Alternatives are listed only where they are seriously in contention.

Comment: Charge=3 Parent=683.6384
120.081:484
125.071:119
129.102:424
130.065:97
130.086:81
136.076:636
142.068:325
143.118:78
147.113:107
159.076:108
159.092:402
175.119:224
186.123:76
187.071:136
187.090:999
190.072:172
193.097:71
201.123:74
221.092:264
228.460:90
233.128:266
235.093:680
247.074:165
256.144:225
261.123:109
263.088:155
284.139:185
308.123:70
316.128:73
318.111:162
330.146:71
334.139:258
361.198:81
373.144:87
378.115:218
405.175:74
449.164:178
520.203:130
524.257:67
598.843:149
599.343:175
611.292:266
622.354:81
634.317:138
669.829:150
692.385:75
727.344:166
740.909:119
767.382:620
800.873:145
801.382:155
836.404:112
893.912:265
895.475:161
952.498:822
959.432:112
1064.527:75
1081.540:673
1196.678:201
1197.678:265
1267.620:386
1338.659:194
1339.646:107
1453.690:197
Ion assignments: F immonium at 120.08 | Y immonium at 136.08 | int(DA-CO) at 159.08 | W immonium at 159.09 | y1 at 175.12 | int(GK) at 186.12 | int(DA) at 187.07 | a2 at 235.09 | int(MD) at 247.07 | b2 at 263.09 | int(WE) at 316.13 | int(MDA) at 318.11 | int(DAF) at 334.14 | y2 at 361.20 | b3 at 378.12 | int(DAFD) at 449.16 | y3 at 524.26 | y4 at 611.29 | y10++ at 634.32 | y11++ at 669.83 | y12++ at 727.34 | y6 at 767.38 | y13++ at 800.87 | y14++ at 836.40 | y15++ at 893.91 | y7 at 895.48 | y8 at 952.50 | y16++ at 959.43 | y9 at 1081.54 | y10 at 1267.62 | y11 at 1338.66 | y12 at 1453.69
Potential peptides:
- MMDAFDAWEGKGVSYWR	very high
Modifications: none
Calculated monoisotopic mass: 2047.8921 Da
Share of listed intensity explained: 61%
Bonds covered: 15 of 16
Taxon: Homo sapiens
Residues whose order the peaks leave open: G12-V13
Further peaks fit a co-eluting peptide: YGSPYPWPLNHILAYQK [z=3] - y1 at 147.11 | b2 at 221.09 | b3 at 308.12 | b4 at 405.18 | y5 at 622.35 | y10 at 1196.68

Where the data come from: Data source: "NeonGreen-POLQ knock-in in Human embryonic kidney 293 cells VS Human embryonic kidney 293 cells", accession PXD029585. The sample originates from Homo sapiens. Experimental condition: strain: HEK-293T; material: nuclear extract; extract: mNeonGreen-Trap immunoprecipitation. Digestion of the proteins employed trypsin. Spectra were acquired by HCD fragmentation; the instrument was Orbitrap Exploris 480.